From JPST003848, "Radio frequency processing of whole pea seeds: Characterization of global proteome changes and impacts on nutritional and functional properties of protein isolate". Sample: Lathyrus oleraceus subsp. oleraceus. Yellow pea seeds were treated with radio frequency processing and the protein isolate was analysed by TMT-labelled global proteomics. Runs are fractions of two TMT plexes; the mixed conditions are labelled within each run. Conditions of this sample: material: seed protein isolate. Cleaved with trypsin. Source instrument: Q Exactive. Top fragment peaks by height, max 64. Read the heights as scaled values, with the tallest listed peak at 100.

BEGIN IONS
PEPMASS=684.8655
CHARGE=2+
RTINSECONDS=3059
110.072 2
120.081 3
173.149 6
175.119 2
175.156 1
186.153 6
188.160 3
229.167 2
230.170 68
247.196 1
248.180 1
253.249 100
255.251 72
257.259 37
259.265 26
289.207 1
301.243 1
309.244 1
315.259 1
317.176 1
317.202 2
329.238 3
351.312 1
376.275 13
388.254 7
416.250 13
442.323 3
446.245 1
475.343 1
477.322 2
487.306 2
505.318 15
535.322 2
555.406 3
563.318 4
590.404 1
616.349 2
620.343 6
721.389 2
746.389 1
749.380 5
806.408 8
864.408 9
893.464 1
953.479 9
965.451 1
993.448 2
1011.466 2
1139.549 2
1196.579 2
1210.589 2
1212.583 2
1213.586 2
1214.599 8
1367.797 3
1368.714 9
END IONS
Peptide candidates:
1. [+229.1629]-WFGEDEK[+229.1629]: firm, 99%
Modifications: a TMT 6/10/11-plex tag on the N-terminus and a TMT 6/10/11-plex tag on K7 | Chemical formula: C58[13C]8H95N11[15N]2O18 | Error: +2.7 ppm | Explained intensity: 36% | Bond coverage: 6 of 6 | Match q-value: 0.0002 | Precursor neutral mass: 1367.716 Da | Order not shown by the fragments: none
Peak assignments:
230.17  tag ion
505.32  y2
376.28  y1
416.25  b1
1368.71  p
864.41  b5
953.48  y6
806.41  y5
388.25  a1
620.34  b3
749.38  b4
563.32  b2
120.08  imm F
535.32  a2
487.31  y2-H2O
721.39  a4
993.45  b6
965.45  a6